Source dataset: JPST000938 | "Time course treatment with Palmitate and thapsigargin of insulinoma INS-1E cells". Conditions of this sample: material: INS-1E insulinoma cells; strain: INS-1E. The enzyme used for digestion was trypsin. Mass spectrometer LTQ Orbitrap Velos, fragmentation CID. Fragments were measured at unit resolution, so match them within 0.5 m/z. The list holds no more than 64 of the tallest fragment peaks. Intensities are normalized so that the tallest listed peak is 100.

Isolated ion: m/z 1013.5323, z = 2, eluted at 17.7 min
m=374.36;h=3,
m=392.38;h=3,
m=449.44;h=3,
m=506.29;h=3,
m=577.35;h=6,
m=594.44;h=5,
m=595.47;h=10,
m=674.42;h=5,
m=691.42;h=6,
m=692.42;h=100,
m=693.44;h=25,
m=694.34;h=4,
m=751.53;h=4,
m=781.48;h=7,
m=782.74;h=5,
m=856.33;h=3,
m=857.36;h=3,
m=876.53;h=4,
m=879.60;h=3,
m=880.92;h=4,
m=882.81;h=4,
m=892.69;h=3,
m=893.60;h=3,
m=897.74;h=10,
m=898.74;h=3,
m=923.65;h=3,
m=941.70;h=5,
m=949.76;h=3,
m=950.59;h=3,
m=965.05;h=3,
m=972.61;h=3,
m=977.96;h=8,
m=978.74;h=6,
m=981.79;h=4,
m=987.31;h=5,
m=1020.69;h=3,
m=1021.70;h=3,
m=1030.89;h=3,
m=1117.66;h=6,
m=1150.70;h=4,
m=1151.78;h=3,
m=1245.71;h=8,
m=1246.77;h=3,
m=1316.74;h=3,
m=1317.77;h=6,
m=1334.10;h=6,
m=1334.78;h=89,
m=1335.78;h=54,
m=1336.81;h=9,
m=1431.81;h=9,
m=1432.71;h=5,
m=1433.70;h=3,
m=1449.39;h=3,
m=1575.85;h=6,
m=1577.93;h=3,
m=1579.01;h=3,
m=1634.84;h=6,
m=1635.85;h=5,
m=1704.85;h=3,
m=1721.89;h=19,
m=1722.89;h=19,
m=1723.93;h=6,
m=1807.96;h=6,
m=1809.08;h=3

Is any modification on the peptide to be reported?
Yes, this peptide carries an iTRAQ 8-plex tag on the N-terminus and an iTRAQ 8-plex tag on K15.

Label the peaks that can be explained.
595.47 is y3 +GSK(+304.21), 781.48 is y5 +GE, 1150.70 is y8 +LQQ, 1334.78 is y10 +PS, 1577.93 is y13 +GAD, 1634.84 is y14 +G, 392.38 is b1 +(+304.21)-S, 449.44 is b2 +G, 506.29 is b3 +G, 577.35 is b4 +A, 692.42 is b5 +D, 876.53 is b7 +PS, 1117.66 is b9 +LQ, 1245.71 is b10 +Q, 1431.81 is b12 +GE, 1575.85 is b14 +GS, 1316.74 is y10-H2O, 1317.77 is y10-NH3, 674.42 is b5-H2O, 693.44 is b5 isotope, 1151.78 is y8 isotope, 1246.77 is b10 isotope, 1335.78 is y10 isotope, 1579.01 is y13 isotope, 1635.85 is y14 isotope

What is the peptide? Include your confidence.
(+304.21)-SGGADPSLQQGEGSK(+304.21), probability 0.99